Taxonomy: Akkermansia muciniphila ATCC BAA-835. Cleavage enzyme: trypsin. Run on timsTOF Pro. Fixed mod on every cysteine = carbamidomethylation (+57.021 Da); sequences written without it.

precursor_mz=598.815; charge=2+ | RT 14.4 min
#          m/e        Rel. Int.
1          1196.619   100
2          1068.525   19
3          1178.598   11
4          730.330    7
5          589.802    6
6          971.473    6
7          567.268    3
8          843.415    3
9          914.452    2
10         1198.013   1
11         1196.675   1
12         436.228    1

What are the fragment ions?
436.228 = y4, 567.268 = y5 +M, 730.330 = y6 +Y, 843.415 = y7 +I, 914.452 = y8 +A, 971.473 = y9 +G, 1068.525 = y10 +P, 589.802 = parent-18^2, 1196.619 = parent

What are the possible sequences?
KPGAIYMGGFR, probability 99%